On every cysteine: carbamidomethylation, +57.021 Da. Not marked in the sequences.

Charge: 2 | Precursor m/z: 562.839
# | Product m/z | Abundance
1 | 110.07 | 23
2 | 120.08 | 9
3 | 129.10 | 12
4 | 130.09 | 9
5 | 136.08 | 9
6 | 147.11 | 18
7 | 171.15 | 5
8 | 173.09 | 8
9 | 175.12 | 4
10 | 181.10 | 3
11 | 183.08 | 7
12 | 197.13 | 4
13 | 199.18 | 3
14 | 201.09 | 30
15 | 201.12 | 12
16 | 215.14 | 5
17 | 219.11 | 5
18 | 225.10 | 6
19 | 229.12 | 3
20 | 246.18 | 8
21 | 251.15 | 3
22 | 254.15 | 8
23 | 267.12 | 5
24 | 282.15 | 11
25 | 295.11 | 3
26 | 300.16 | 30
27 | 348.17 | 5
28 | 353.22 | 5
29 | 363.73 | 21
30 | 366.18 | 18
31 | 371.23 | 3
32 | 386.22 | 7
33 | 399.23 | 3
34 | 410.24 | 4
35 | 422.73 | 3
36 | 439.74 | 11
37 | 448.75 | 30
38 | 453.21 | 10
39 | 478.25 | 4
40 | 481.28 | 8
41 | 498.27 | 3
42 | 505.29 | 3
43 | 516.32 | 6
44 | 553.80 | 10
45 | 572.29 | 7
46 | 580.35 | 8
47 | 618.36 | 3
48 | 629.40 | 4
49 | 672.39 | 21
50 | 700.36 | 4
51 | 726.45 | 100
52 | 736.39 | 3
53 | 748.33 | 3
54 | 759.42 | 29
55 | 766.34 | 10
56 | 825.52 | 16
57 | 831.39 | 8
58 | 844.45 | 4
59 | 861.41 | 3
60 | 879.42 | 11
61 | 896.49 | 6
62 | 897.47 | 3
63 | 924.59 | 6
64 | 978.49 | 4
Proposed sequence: EAVVPLAQAVK (almost certain, 99%)
Modifications: none; Calculated mass: 1123.6601 Da; Explained intensity: 48%; Bonds covered: 7 of 10; Measured neutral mass: 1123.663 Da; Residues whose order the peaks leave open: E1-A2, A7-A9
Fragment ions: {"129.10": "y(1)-18", "130.09": "y(1)-17", "147.11": "y(1)", "173.09": "a(2)", "183.08": "b(2)-18", "197.13": "internal VP", "201.09": "b(2)", "246.18": "y(2)", "282.15": "b(3)-18", "300.16": "b(3)", "363.73": "y(7)(2+)", "399.23": "b(4)", "410.24": "internal PLAQ", "481.28": "internal PLAQA", "516.32": "y(5)", "580.35": "internal PLAQAV", "629.40": "y(6)", "726.45": "y(7)", "825.52": "y(8)", "924.59": "y(9)"}

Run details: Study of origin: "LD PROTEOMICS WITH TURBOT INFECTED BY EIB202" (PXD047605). Sample organism: Scophthalmus maximus. The sample: material: liver lipid droplets; time: 48 hours post-injection; treatment: PBS injection (control). Enzyme: trypsin. These are HCD spectra acquired on Q Exactive HF.